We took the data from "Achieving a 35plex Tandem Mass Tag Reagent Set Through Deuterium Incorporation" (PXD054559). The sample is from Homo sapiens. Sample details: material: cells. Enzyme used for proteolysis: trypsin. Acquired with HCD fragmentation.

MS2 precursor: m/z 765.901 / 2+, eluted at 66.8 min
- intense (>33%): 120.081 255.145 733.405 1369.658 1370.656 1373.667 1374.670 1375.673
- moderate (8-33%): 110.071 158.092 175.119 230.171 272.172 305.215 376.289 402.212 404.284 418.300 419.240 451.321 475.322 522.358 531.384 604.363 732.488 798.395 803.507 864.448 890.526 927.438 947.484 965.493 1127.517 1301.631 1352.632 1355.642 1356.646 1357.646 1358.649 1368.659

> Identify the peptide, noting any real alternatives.
[+304.2071]-VAEEMTFFPR, probability 99%

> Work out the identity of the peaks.
immonium F (120.081), y2-NH3 (255.145), b4 (733.405), y9 (1127.517), y2 (272.172), y6 (798.395), y7 (927.438), b1 (404.284), y1 (175.119), b6 (965.493), tag ion (305.215), a1 (376.289), b3 (604.363), b5 (864.448), b6-H2O (947.484), y3-NH3 (402.212), y3 (419.240), b2 (475.322), y1-NH3 (158.092)

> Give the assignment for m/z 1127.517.
m/z 1127.517 is identified as y9, representing the last 9 residues (AEEMTFFPR), charge 1+.

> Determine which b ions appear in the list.
b1, b2, b3, b4, b5 and b6.